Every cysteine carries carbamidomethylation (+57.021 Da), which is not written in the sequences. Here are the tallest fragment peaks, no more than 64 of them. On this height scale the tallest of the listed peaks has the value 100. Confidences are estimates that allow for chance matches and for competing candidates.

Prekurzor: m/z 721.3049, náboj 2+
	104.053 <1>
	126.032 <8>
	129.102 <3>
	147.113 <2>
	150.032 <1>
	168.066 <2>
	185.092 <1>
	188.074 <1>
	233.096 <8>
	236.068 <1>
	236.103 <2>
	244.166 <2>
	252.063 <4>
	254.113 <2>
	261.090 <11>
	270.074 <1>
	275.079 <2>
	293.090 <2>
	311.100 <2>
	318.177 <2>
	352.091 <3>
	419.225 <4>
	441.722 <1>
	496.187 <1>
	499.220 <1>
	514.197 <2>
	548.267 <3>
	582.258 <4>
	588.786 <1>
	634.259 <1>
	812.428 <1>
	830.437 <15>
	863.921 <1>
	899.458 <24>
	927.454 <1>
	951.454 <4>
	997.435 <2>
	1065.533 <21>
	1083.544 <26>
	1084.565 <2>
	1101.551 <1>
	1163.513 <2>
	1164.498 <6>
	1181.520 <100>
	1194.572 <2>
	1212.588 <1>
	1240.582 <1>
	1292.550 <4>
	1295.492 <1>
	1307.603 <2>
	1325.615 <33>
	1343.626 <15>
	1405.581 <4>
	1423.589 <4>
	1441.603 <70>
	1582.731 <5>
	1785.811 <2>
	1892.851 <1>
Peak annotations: 147.113 y1 +K, 318.177 y3 +GN, 419.225 y4 +T, 548.267 y5 +E, 830.437 y8 +PGK, 997.435 y9 +S[+79.9663], 499.220 y9 2+, 1181.520 y11 +PS, 261.090 b2 +ME, 1295.492 b12, 129.102 y1-H2O, 812.428 y8-H2O, 899.458 y9-H3PO4, 1083.544 y11-H3PO4, 1163.513 y11-H2O, 1164.498 y11-NH3, 582.258 y11-H2O 2+, 1212.588 y12-H3PO4, 1292.550 y12-H2O, 514.197 b5-H3PO4, 233.096 a2, 1441.603 precursor, 185.092 int. PS, 352.091 int. PSS[+79.9663], 634.259 int. PSS[+79.9663]PGK, 104.053 Imm-M
Proposed peptide: MEPSS[+79.9663]PGKETGNK, confident
Mods: phosphorylation on S5
Precursor error: -0.3 ppm
Source protein: Uncharacterized protein (A0A913YDW3)
Observed mass: 1440.595 Da
Order not fixed by the main ion series: M1-E2, P3-S4, P6-K8, G11-N12

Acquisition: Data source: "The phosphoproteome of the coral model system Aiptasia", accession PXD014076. The biological source of the sample is Exaiptasia diaphana. Phosphoproteomics of the sea anemone Aiptasia comparing aposymbiotic (symbiont-free) and symbiotic anemones. The sample: material: whole anemones; extract: TiO2 phosphopeptide enrichment after high pH fractionation. Protein digestion was performed with trypsin. Peaks come from MaxQuant's processed lists, in which most multiply charged fragments are given as 1+.